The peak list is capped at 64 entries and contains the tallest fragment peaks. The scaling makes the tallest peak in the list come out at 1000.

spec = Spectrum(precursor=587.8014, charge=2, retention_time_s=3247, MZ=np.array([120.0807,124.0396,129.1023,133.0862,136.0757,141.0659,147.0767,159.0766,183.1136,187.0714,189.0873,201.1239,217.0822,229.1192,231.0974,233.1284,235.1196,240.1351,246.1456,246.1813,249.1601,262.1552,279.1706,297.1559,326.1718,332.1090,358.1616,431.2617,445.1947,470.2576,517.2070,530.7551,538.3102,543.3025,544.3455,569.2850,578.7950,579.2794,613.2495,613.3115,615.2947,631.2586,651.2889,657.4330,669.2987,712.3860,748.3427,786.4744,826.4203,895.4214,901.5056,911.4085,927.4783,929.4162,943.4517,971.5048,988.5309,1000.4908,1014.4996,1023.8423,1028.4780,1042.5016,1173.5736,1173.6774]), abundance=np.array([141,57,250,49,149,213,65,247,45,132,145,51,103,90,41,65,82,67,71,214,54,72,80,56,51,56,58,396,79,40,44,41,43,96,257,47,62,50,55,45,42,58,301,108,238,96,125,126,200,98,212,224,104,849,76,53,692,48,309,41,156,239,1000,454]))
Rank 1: GESDELIGQKV (confident, 99%)
Chemical formula: C49H83N13O20
Error: +0.4 ppm
Backbone bonds with an ion: 7 of 10
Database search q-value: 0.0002
Taxon: Homo sapiens
Order not fixed by the main ion series: G1-E2, G8-Q9, K10-V11
Annotated peaks:
  929.4162 b9
  988.5309 y9
  431.2617 y4
  544.3455 y5
  159.0766 a2
  911.4085 b9-18
  246.1813 y2
  901.5056 y8
  187.0714 b2
  786.4744 y7
  657.4330 y6
  445.1947 internal SDEL
  578.7950 parent-18^2+
  358.1616 internal DEL
  631.2586 b6
  332.1090 internal ESD
  613.2495 b6-18
  971.5048 y9-17

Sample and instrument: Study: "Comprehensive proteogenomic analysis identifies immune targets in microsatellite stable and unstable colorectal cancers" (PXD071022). The sample analysed here came from Homo sapiens. Conditions of this sample: material: primary tumor tissue (large intestine); clinical group: mucinous adenocarcinoma; extract: HLA class I peptides (W6/32 immunoprecipitation). Sample preparation did not include digestion with a protease. Instrument used: Orbitrap Ascend.